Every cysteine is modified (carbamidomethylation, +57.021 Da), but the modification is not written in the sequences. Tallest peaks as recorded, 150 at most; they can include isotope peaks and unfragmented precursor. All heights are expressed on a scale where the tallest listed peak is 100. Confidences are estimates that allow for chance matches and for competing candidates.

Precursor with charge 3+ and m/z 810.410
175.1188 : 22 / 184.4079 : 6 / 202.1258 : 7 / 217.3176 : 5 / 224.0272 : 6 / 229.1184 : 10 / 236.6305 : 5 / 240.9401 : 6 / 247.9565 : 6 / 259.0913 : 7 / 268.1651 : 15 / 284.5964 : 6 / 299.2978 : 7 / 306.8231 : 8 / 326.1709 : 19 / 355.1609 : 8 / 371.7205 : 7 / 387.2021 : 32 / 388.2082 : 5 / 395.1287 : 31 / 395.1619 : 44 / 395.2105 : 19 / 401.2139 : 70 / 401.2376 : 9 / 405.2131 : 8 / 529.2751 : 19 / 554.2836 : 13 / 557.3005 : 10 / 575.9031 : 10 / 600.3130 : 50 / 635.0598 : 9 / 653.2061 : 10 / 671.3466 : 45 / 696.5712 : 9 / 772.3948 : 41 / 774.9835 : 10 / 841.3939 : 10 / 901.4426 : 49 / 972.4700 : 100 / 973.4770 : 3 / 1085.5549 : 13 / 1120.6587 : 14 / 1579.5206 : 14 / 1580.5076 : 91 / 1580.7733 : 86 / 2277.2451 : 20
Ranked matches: {"VSVFAPVELDSEALAETAAQPER": "90%"}
Modified residues: none; Chemical formula: C106H169N27O38; Theoretical neutral mass: 2428.2122 Da; Cleavages seen: 9 of 22; Stretches of unproven order: V1-A13, P21-E22
Fragment ions:
175.1188	y(1)
401.2139	y(3)
529.2751	y(4)
600.3130	y(5)
671.3466	y(6)
772.3948	y(7)
901.4426	y(8)
972.4700	y(9)
1085.5549	y(10)
268.1651	b(3)-18
229.1184	int. VE
326.1709	int. PVE
355.1609	int. QPE
405.2131	int. SVFA
554.2836	int. PVELD
973.4770	y(9) isotope

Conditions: Organism: Schistosoma mansoni. Recorded for this sample: material: esophageal fragment of adult worm; time: adult, 45 days after mouse infection. Digestion protease: trypsin. Source instrument: Q Exactive HF.